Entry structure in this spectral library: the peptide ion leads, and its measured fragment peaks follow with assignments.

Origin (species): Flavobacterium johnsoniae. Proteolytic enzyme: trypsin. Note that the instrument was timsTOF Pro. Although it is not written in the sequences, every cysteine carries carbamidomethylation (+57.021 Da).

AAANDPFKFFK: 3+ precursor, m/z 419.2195
  217.14 ... 2342
  257.13 ... 2218 int AAN
  276.17 ... 1925 y2-H2O
  294.18 ... 6777 y2
  296.14 ... 2468
  310.11 ... 2342
  329.14 ... 2595
  355.12 ... 2385
  360.16 ... 7782
  372.14 ... 2510
  373.22 ... 9286 int PFK
  381.16 ... 2971
  399.17 ... 3808
  405.23 ... 3222
  407.74 ... 2678
  408.24 ... 6777
  430.19 ... 3054
  441.25 ... 7363 y3
  451.23 ... 2761
  453.24 ... 2761
  455.74 ... 2636 y7-H2O++
  457.18 ... 1758
  470.74 ... 1925
  500.25 ... 3515
  502.22 ... 2385
  510.20 ... 5102
  513.26 ... 5776 y8-NH3++
  519.24 ... 2134
  521.29 ... 2636
  522.77 ... 2595
  546.24 ... 2468
  548.78 ... 2678 y9-NH3++
  551.33 ... 2051 y4-H2O
  552.32 ... 2678 y4-NH3
  553.34 ... 1966
  557.29 ... 7280 y9++
  557.80 ... 3388
  569.34 ... 2636 y4
  570.31 ... 2385 int FKFF
  583.80 ... 3264 y10-H2O++
  590.29 ... 1758
  591.30 ... 2929
  598.30 ... 1925
  599.30 ... 1925
  617.32 ... 2342
  618.25 ... 2844
  639.34 ... 2551
  650.35 ... 2134
  667.36 ... 9999 int PFKFF
  669.37 ... 3012
  687.37 ... 3515
  688.33 ... 3598
  709.38 ... 2134
  716.41 ... 6860 y5
  717.40 ... 5732
  775.37 ... 1799
  792.41 ... 4309
  802.40 ... 1799
  814.48 ... 8451
  820.40 ... 3598
  834.42 ... 2008
  893.45 ... 2134
  911.46 ... 1925 y7-NH3
  928.50 ... 3808 y7
Posterior probability: 99%

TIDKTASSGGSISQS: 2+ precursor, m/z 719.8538
  226.11 ... 1099
  257.15 ... 1153
  288.15 ... 1333 int SIS
  304.11 ... 1514 y3-NH3
  312.52 ... 1135
  321.14 ... 4558 y3
  345.18 ... 1783 int DKT
  416.22 ... 1676 y4-H2O
  458.26 ... 1910 b4
  489.23 ... 1117
  503.24 ... 3711 b11++
  506.27 ... 1567
  530.00 ... 1369
  537.28 ... 1351
  542.28 ... 1117 b5-NH3
  546.29 ... 1639
  550.78 ... 2920 b12-H2O++
  551.28 ... 1351 b12-NH3++
  560.28 ... 2090
  564.25 ... 1009
  578.28 ... 2324 y6
  586.30 ... 1207
  593.77 ... 1279
  594.29 ... 1207 b13-H2O++
  594.31 ... 1063
  594.80 ... 1748
  595.30 ... 1549
  601.28 ... 1333
  603.31 ... 2378 b13++
  603.79 ... 1333 y13-H2O++
  604.31 ... 2810
  605.29 ... 1135
  610.80 ... 2054
  612.33 ... 4829 b6-H2O
  630.33 ... 3496
  630.35 ... 5009 b6
  635.30 ... 2162 y7
  640.36 ... 1495
  643.29 ... 1153
  644.33 ... 6991
  645.30 ... 1153
  645.79 ... 1207
  658.31 ... 1207
  699.37 ... 2108 b7-H2O
  717.37 ... 2036 b7
  722.33 ... 1999 y8
  763.32 ... 1333
  790.42 ... 1477
  804.40 ... 1423 b8
  809.37 ... 2954 y9
  880.40 ... 1658 y10
  918.45 ... 1261 b10
  987.46 ... 1604 b11-H2O
  988.48 ... 2702
  1006.50 ... 1477
  1100.54 ... 1063 b12-H2O
  1101.56 ... 1442
  1118.56 ... 1838 b12
  1119.57 ... 7929
  1205.60 ... 4143 b13
  1224.57 ... 1711 y13
  1225.57 ... 2776
  1420.69 ... 8036
  1438.71 ... 9999 precursor
Posterior probability: 99%